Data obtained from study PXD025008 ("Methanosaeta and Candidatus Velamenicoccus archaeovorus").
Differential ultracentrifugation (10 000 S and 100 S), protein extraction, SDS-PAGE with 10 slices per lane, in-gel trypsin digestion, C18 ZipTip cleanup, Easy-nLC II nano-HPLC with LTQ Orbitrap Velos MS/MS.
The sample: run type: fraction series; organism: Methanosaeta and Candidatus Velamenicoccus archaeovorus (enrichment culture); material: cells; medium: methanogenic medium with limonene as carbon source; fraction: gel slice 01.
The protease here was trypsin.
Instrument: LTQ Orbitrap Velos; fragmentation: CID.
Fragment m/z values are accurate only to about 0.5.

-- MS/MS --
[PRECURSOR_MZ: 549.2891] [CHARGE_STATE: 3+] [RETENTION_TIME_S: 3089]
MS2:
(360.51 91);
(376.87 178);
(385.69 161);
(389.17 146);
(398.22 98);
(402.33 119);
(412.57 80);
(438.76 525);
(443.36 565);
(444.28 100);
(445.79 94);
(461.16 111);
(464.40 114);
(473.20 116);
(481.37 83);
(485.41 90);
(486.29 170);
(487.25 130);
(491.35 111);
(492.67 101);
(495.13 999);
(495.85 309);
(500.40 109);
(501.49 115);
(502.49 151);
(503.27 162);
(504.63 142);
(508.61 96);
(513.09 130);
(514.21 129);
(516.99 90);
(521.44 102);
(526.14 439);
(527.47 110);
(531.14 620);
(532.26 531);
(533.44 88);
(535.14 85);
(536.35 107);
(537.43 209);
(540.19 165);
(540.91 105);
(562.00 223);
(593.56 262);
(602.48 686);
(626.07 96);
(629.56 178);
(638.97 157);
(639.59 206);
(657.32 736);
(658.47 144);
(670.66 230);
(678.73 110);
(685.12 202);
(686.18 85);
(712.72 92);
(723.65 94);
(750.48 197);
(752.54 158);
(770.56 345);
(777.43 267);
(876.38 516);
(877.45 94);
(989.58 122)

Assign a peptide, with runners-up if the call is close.
RDGGEFDVLLTPQAK
Match confidence: 0.99

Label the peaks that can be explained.
385.69 [y7(2+)], 389.17 [b7(2+)], 438.76 [b8(2+)], 443.36 [y4], 444.28 [y4+i], 495.13 [b9(2+)], 602.48 [b11(2+)], 657.32 [y6], 658.47 [y6+i], 750.48 [b14(2+)], 770.56 [y7], 777.43 [b7], 876.38 [b8], 877.45 [b8+i], 989.58 [b9]

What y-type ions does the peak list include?
y4, y6 and y7.

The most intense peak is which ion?
m/z 495.13 is labelled b9(2+), which refers to the first 9 residues (RDGGEFDVL), charge 2+.